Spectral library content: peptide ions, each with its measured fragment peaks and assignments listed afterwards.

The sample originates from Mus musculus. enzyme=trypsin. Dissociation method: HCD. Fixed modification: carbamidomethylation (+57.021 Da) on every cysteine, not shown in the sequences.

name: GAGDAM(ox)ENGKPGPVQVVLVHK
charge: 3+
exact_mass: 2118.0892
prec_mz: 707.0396
mass: [1172.716, 110.072, 284.172, 129.103, 129.066, 101.072, 244.093, 694.461, 741.428, 496.325, 595.396, 586.863, 301.115, 383.241, 155.082, 266.162, 327.132, 145.072, 822.521, 186.088, 677.399, 455.189, 305.661, 147.113, 283.140, 1154.706, 226.156, 910.505, 1076.671, 791.488, 372.151, 391.129, 874.483, 578.328, 283.102, 801.462, 479.266, 2050.353, 217.105, 800.963, 1075.664, 130.087, 791.960, 805.494, 469.607, 169.134, 790.483, 141.066, 201.623, 243.703, 277.085, 157.072]
ab: [100, 50, 47, 42, 39, 33, 25, 25, 25, 24, 22, 20, 14, 14, 14, 13, 13, 12, 12, 11, 11, 11, 11, 10, 10, 9, 9, 9, 9, 9, 9, 9, 9, 9, 8, 8, 8, 8, 8, 8, 7, 7, 7, 7, 7, 7, 7, 7, 7, 7, 7, 7]
annotation: ["y11", "Imm-H", "y2", "y1-H2O", "b2", "a2", "int EN", "y6", null, "y4", "y5", "y11^2+", "b4", "y3", "int PG", "y2-H2O", null, null, "y7", "b3", null, "b6-CH4SO", null, "y1", null, null, "int KP", null, "y10 isotope", null, "b5", "int M(ox)EN", "y16^2+", "int PGPVQV", "b4-H2O", "y15^2+ isotope", null, null, null, "y15^2+", "y10", "y1-NH3", "y15-H2O^2+", "y7-NH3", null, null, null, null, null, null, "int M(ox)E", null]
Match probability: 99%

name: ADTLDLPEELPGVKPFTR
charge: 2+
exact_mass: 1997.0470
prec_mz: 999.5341
mass: [1369.747, 901.526, 516.230, 520.288, 288.119, 330.165, 685.378, 1014.609, 498.219, 356.145, 648.383, 469.230, 1143.650, 629.315, 1597.857, 1482.838, 741.917, 270.108, 383.192, 445.193, 611.304, 1272.700, 415.182, 175.119, 401.203, 171.149, 187.144, 215.139, 584.295, 229.118, 129.102, 601.319, 227.102, 110.072, 804.471, 356.181, 187.072, 154.122, 226.253, 480.209, 342.202, 312.155, 441.235, 300.155, 1352.715, 451.265, 211.144, 373.207, 157.134, 100.460, 276.165, 199.109, 185.741, 100.463]
ab: [100, 63, 29, 23, 20, 19, 18, 18, 18, 17, 15, 15, 10, 9, 8, 7, 7, 7, 7, 6, 6, 6, 6, 6, 5, 5, 4, 4, 3, 3, 3, 3, 3, 3, 3, 3, 2, 2, 2, 2, 2, 2, 2, 2, 2, 2, 2, 2, 2, 2, 2, 2, 2, 2]
annotation: ["y12", "y8", "b5", "y4", "b3", "int DTL", "y12^2+", "y9", "b5-H2O", "int PEE", "y5", "int LPEE", "y10", "b6", "y14", "y13", "y13^2+", "b3-H2O", "b4-H2O", "int DTLD", "b6-H2O", "y11", null, "y1", "b4", null, "int TL-CO", "int TL", null, "int LD", null, "a6", "int PE", null, "y7", null, "b2", null, null, null, "int LDL", "int DTL-H2O", null, null, "y12-NH3", null, "int LP", "a4", null, null, "y2", "int PE-CO", null, null]
Match probability: 99%

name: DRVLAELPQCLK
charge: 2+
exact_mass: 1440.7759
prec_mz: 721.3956
mass: [797.453, 684.369, 1022.567, 147.113, 645.340, 226.118, 136.076, 129.103, 420.228, 871.502, 1182.596, 769.458, 271.140, 158.056, 130.087, 133.043, 175.119, 260.197, 295.140, 1295.674, 664.385, 1267.690, 888.481, 958.505, 1091.580, 342.178, 120.081, 758.424, 255.109, 386.150, 615.352, 468.210, 110.072, 796.389, 173.093, 479.256, 303.178, 952.476, 650.322, 159.092, 354.177, 100.457, 246.128, 100.462]
ab: [100, 63, 52, 46, 46, 45, 38, 38, 35, 30, 24, 23, 23, 23, 22, 21, 21, 13, 13, 11, 11, 11, 11, 10, 10, 10, 10, 9, 9, 9, 9, 9, 8, 8, 8, 8, 7, 7, 7, 7, 7, 6, 6, 6]
annotation: ["b7", "b6", "b9", "y1", "y5", "int PQ", null, "y1-H2O", "y3", null, "b10", "a7", null, null, "y1-NH3", "Imm-C(cam)", null, "y2", null, "b11", null, "a11", null, "y8", null, null, null, "y6", "b2-NH3", "int PQC", null, null, null, null, null, null, null, null, null, null, "b3-NH3", null, null, null]
Match probability: 99%

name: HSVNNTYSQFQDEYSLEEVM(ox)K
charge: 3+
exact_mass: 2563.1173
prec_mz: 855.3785
mass: [136.076, 120.081, 816.362, 1031.451, 653.303, 851.415, 294.148, 216.098, 635.290, 1014.468, 1258.547, 276.135, 651.303, 798.356, 1194.546, 225.404, 147.113, 1013.444, 101.072, 393.217, 950.481, 522.259, 787.423, 225.099, 764.392, 318.148, 391.161, 885.387, 1306.580, 327.155, 552.254, 903.393, 242.150, 225.391, 958.533, 201.123, 587.301, 459.209, 245.077, 110.072, 399.682, 458.259, 788.366, 244.093, 129.102, 1178.519, 165.103, 495.302, 515.636, 100.454, 324.166, 261.156]
ab: [100, 86, 60, 56, 55, 50, 43, 30, 29, 26, 25, 24, 24, 23, 22, 17, 15, 14, 14, 14, 14, 14, 14, 13, 13, 13, 13, 13, 12, 12, 12, 11, 11, 11, 10, 10, 10, 10, 10, 9, 9, 9, 8, 8, 8, 8, 8, 8, 7, 7, 7, 7]
annotation: ["Imm-Y", "Imm-F", "b7", "b9", "b6", "y7", "y2", "int NT", "b6-H2O", "y8", "y10", "y2-H2O", "y5", "b7-H2O", "y10-CH4SO", null, "y1", "b9-H2O", "Imm-Q", "y3", "y8-CH4SO", "y4", "y7-CH4SO", "b2", "y6", "b6-H2O^2+", "int FQD", "b8-H2O", "b11", "b6^2+", "b5", "b8", null, null, null, "int SL", "y5-CH4SO", "int SLEE", "int DE", "Imm-H", "b7-H2O^2+", "y4-CH4SO", "a7", "int QD", "y1-H2O", "b10", null, null, null, null, "b3", null]
Match probability: 99%

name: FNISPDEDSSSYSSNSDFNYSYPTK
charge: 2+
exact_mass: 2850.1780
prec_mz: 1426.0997
mass: [345.214, 262.119, 457.157, 1509.649, 120.081, 595.309, 1019.483, 508.277, 375.204, 544.189, 462.234, 872.413, 1672.721, 1221.540, 1422.614, 213.087, 245.092, 147.113, 758.372, 342.130, 444.225, 327.203, 1759.748, 1335.596, 248.161, 445.210, 217.098, 613.212, 199.108, 1134.510, 234.124, 1933.815, 429.162, 595.203, 315.167, 201.124, 700.246, 100.464, 950.342, 129.103, 1195.485, 631.220, 171.113, 718.252, 1847.778, 682.232, 300.118, 490.266, 136.076, 1795.804, 526.180, 1037.373, 769.262, 853.322, 596.182, 330.182, 968.344, 417.214, 185.524]
ab: [100, 87, 42, 32, 32, 29, 28, 27, 25, 25, 19, 19, 17, 16, 16, 14, 13, 13, 13, 13, 12, 11, 11, 11, 11, 10, 10, 9, 9, 9, 6, 5, 5, 5, 5, 5, 5, 5, 5, 5, 4, 4, 4, 4, 4, 4, 4, 4, 4, 4, 4, 3, 3, 3, 3, 3, 3, 3, 3]
annotation: ["y3", "b2", "int PDED", "y13", "Imm-F", "y5", "y8", "y4", "b3", "int PDEDS", "b4", "y7", "y14", "y10", "y12", "int PD", "b2-NH3", "y1", "y6", "int PDE", "b4-H2O", "y3-H2O", "y15", "y11", "y2", "b4-NH3", null, null, "int PT", "y9", "a2", "y17", "int SPDE", null, "int NIS", "int IS", null, null, null, "y1-H2O", "y21^2+", "int PDEDSS", "int PT-CO", null, null, null, "int SPD", "y4-H2O", "Imm-Y", null, null, null, null, null, null, null, null, null, null]
Match probability: 99%

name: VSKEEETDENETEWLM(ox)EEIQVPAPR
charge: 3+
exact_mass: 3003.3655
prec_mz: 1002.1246
mass: [440.261, 667.388, 1185.591, 539.330, 1038.556, 159.092, 780.472, 909.516, 1593.765, 1121.596, 313.187, 1072.557, 1520.627, 238.094, 242.150, 129.103, 1298.685, 1303.153, 1234.684, 533.239, 797.385, 1529.745, 1202.584, 406.125, 560.316, 299.170, 743.329, 272.172, 910.508, 255.144, 720.406, 1668.818, 918.397, 446.273, 1299.670, 277.084, 1142.475, 337.160, 519.209, 772.467, 949.511, 175.118, 272.158, 285.191, 702.325, 803.373, 130.065, 557.253, 1484.746, 384.258, 1371.760, 1081.546, 344.144, 159.076, 1270.535, 1061.525, 1078.483, 261.125, 1521.594, 1040.551, 1302.643, 211.143, 1502.610, 443.212]
ab: [100, 38, 38, 37, 35, 32, 30, 27, 24, 21, 17, 16, 15, 14, 13, 13, 13, 13, 13, 12, 11, 11, 11, 10, 10, 10, 9, 9, 9, 8, 8, 8, 8, 8, 8, 8, 8, 8, 8, 7, 7, 7, 7, 7, 7, 7, 6, 6, 6, 6, 6, 6, 4, 4, 4, 4, 4, 4, 4, 4, 3, 3, 3, 3]
annotation: ["y4", "y6", "y10", "y5", "y9", "Imm-W", "y7", "y8", null, "y10-CH4SO", null, null, "b13", null, "int IQ", null, "y11", null, "y11-CH4SO", null, null, null, null, "int M(ox)EE", null, null, null, "y2", null, "y2-NH3", null, null, "b8", null, null, "int M(ox)E", null, null, "int LM(ox)EE", null, null, "y1", null, null, "b6", "b7", null, null, "y12", null, null, null, null, null, null, null, null, "int LM(ox)", null, null, null, null, "b13-H2O", null]
Match probability: 99%